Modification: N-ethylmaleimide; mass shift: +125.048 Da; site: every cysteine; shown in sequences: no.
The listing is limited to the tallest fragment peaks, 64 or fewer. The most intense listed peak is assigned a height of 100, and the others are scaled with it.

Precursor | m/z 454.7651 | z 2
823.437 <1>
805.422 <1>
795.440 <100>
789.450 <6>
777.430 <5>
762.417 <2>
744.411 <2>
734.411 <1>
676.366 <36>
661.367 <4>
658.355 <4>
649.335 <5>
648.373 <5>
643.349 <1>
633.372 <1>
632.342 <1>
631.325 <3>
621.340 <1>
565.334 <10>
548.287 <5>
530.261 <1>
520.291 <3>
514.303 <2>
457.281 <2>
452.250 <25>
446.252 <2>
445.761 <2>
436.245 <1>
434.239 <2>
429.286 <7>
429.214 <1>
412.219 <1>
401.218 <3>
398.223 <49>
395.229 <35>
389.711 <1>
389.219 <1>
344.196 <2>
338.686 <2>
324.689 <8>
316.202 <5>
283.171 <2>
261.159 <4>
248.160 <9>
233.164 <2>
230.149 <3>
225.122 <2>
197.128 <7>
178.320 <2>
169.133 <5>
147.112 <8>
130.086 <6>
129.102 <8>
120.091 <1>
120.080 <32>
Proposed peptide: LFT[-18.0106]IGFTK
Confidence: high
Modifications: dehydration on T3
Monoisotopic mass: 907.5167 Da
Error: -1.2 ppm
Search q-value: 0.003
Taxon: Rhodotorula toruloides
Order not fixed by the main ion series: none
Fragment matches:
120.08,imm(F)
129.10,y1-H2O
130.09,y1-NH3
147.11,y1
169.13,internal T[-18.0106]I-CO
197.13,internal T[-18.0106]I
230.15,y2-H2O
233.16,a2
248.16,y2
261.16,b2
283.17,y5++
316.20,a3
324.69,y6++
344.20,b3
389.22,y7-H2O++
389.71,y7-NH3++
395.23,y3
398.22,y7++
401.22,internal FT[-18.0106]IG
429.29,a4
434.24,y4-H2O
445.76,parent-H2O++
446.25,parent-NH3++
452.25,y4
457.28,b4
514.30,b5
565.33,y5
633.37,a6
648.37,y6
661.37,b6
744.41,b7-H2O
762.42,b7
777.43,y7-H2O
795.44,y7

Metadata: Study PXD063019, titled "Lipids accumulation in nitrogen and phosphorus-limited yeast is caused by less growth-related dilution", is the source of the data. Organisms in this study: Yarrowia lipolytica and Rhodotorula toruloides. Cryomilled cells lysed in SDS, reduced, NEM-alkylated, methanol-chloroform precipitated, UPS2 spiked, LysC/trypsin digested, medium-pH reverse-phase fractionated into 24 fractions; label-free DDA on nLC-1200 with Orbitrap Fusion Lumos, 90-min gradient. Experimental condition: strain: IFO0880; material: cells; method: label-free data-dependent acquisition, Orbitrap Fusion Lumos. Proteins were digested with trypsin. Fragmented using HCD.